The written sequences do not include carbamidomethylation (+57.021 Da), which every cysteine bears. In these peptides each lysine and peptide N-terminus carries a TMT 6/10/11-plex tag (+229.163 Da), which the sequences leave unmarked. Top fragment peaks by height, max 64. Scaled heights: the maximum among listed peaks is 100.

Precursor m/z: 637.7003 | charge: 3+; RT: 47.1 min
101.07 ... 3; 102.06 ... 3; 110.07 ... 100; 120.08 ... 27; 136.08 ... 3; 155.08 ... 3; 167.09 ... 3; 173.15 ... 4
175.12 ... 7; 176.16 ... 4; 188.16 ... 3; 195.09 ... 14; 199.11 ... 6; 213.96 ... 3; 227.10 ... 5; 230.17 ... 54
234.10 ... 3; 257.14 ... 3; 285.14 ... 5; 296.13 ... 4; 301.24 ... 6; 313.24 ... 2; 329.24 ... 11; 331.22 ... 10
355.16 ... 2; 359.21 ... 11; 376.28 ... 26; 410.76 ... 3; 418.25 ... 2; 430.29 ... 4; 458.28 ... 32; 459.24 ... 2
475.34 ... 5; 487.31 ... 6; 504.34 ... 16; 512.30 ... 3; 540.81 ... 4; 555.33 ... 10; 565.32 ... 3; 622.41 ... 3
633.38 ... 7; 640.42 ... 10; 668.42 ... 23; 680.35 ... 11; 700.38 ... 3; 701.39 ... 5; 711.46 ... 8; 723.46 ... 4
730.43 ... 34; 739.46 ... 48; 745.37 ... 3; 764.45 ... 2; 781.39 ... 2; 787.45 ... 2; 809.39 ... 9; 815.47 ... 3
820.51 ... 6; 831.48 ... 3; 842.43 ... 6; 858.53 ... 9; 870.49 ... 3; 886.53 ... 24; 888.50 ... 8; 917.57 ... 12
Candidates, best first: {"VEPLAFHGTPEQK": "very high"}
Explained intensity: 79%
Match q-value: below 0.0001
Precursor neutral mass: 1910.079 Da
Order taken from the database: none
Fragment ions: 110.07 (imm(H)); 230.17 (intact tag); 739.46 (b5); 730.43 (y4); 458.28 (b2); 120.08 (imm(F)); 376.28 (y1); 886.53 (b6); 668.42 (b4); 504.34 (y2); 195.09 (HG internal); 329.24 (b1); 555.33 (b3); 640.42 (a4); 858.53 (a6); 711.46 (a5); 888.50 (y6); 633.38 (y3); 199.11 (TP internal); 487.31 (y2-NH3); 301.24 (a1); 227.10 (EP internal); 285.14 (FH internal); 296.13 (HGT internal); 430.29 (a2); 540.81 (b8^2); 102.06 (imm(E)); 870.49 (y6-H2O); 167.09 (HG-CO internal); 512.30 (b7^2); 257.14 (FH-CO internal); 101.07 (imm(Q)); 831.48 (y5); 355.16 (PEQ internal)
Probably mixed in: EPPTFVK (2+), giving 475.34 (y2); 622.41 (y3); 723.46 (y4); 820.51 (y5); 917.57 (y6)

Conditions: Derived from Mus musculus. Experimental condition: material: skeletal muscle. Digested with trypsin. Instrument | Q Exactive HF.